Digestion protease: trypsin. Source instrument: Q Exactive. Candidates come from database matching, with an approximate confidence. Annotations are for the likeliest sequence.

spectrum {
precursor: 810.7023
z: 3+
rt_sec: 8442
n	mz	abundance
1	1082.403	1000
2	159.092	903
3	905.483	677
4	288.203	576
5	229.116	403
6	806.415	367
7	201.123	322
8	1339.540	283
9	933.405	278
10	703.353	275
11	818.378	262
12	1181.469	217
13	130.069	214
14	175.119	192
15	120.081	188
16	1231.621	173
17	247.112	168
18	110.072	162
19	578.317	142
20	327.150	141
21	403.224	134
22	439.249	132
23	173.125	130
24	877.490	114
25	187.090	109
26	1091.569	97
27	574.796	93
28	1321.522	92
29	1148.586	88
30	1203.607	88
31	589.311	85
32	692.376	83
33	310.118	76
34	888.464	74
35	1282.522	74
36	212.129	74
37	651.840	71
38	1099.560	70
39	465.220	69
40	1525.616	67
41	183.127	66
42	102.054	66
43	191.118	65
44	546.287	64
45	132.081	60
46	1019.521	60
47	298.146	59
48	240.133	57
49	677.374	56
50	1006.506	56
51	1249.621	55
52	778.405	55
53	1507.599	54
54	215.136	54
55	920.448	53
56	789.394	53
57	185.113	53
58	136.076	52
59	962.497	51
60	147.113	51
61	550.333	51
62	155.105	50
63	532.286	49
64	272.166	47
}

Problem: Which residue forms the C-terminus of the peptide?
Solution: Arginine, i.e. R.

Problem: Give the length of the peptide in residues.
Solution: 20 residues in total.

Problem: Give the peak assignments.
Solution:
- immonium E, 102.054
- immonium H, 110.072
- immonium W, 159.092
- y1, 175.119
- a2, 201.123
- b2, 229.116
- y2, 288.203
- int HNNV, 465.220
- b9^2+, 546.287
- b10^2+, 574.796
- y4, 589.311
- b6, 692.376
- y5, 703.353
- b7-NH3, 789.394
- b7, 806.415
- y6, 818.378
- a8, 877.490
- b8-NH3, 888.464
- b8, 905.483
- y7, 933.405
- y8, 1082.403
- b9, 1091.569
- b10, 1148.586
- y9, 1181.469
- b11-H2O, 1231.621
- b11, 1249.621
- y10, 1282.522
- y11-H2O, 1321.522
- y11, 1339.540
- y12-H2O, 1507.599
- y12, 1525.616

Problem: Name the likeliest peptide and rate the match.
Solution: VEVLHNNVWGTVC[Methylthio]DDNWDLR (99%)

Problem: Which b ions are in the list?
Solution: b2, b6, b7, b8, b9, b10 and b11.

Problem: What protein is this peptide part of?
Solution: Soluble scavenger receptor cysteine-rich domain-containing protein SSC5D (PIT54, A0A8V0XEL0), residues 300 to 319 (not unique: other genes encoding it, 1).

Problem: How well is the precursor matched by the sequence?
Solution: Taking 810.7037 as the calculated m/z, the error equals -1.7 ppm.